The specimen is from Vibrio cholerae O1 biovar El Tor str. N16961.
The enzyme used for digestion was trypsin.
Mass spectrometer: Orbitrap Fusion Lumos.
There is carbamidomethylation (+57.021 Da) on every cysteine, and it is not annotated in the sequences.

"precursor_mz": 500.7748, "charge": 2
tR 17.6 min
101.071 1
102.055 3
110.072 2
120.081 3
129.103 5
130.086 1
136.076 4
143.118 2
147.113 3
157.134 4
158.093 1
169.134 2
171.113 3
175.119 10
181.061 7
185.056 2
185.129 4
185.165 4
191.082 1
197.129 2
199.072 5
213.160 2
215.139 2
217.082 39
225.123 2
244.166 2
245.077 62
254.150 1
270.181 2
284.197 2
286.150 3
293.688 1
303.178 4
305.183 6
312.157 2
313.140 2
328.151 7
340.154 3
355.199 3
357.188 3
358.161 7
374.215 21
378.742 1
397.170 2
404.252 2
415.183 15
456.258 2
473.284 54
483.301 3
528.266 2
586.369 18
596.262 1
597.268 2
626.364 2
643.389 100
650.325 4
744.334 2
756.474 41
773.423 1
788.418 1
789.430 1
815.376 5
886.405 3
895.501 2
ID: DELGIVAQR
Estimated probability: 0.99
Modified residues: none
Chemical formula: C42H73N13O15
Calculated monoisotopic mass: 999.5349 Da
Share of listed intensity explained: 81%
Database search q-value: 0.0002
Source protein: Methyl-accepting chemotaxis protein (VC_1248, Q9KSK8)
Taxon: Vibrio cholerae
Measured neutral mass: 999.535 Da
Order not shown by the fragments: D1-E2
Peak identities: y6+ 643.389, b2+ 245.077, y4+ 473.284, y7+ 756.474, a2+ 217.082, y3+ 374.215, y5+ 586.369, b4+ 415.183, y1+ 175.119, b3+ 358.161, y2+ 303.178, internal-IV-CO 185.165, y3-NH3+ 357.188, y2-NH3+ 286.150, internal-LG 171.113, b3-H2O+ 340.154, imm. E 102.055, internal-LG-CO 143.118, internal-LGI 284.197, b4-H2O+ 397.170, y4-NH3+ 456.258, y6-NH3+ 626.364, internal-IV 213.160, internal-GIV 270.181, b5+ 528.266, y5++ 293.688, imm. Q 101.071, y7++ 378.742, y1-NH3+ 158.093